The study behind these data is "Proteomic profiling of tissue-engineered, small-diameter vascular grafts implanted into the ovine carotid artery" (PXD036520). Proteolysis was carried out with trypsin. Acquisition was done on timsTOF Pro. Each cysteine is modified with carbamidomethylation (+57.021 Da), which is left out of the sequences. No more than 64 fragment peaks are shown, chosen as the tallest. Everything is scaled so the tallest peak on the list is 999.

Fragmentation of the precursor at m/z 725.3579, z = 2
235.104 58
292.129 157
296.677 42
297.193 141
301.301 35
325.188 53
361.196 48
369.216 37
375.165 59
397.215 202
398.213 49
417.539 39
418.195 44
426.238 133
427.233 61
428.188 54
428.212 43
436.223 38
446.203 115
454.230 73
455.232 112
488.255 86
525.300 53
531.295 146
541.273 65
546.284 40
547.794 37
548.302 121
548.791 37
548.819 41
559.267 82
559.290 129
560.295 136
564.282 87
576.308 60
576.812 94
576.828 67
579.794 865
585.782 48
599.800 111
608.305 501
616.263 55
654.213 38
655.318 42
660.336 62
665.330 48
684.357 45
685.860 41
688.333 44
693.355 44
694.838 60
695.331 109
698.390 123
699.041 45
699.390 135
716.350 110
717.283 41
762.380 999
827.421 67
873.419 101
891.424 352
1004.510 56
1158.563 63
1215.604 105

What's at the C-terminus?
Lysine (K).

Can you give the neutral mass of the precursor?
M = (m/z − 1.00728) × 2 = 1448.701 Da.

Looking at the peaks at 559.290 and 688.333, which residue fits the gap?
The interval measures 129.043 and matches glutamate (E), residue mass 129.043.

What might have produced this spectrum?
AYGPGIEPTGNM(ox)VK (confidence 99%)

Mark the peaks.
  564.282 y(5)
  665.330 y(6) +T
  762.380 y(7) +P
  891.424 y(8) +E
  1004.510 y(9) +I
  579.794 y(11) 2+ +PG
  1215.604 y(12) +G
  608.305 y(12) 2+
  292.129 b(3) +AYG
  446.203 b(5) +PG
  559.290 b(6) +I
  688.333 b(7) +E
  827.421 y(8)-CH4SO
  873.419 y(8)-H2O
  547.794 y(11)-CH4SO 2+
  576.308 y(12)-CH4SO 2+
  599.800 y(12)-NH3 2+
  428.188 b(5)-H2O
  541.273 b(6)-H2O
  531.295 a(6)
  660.336 a(7)
  693.355 prec-CH4SO 2+
  716.350 prec-H2O 2+
  325.188 int(GPGI)
  375.165 int(YGPG)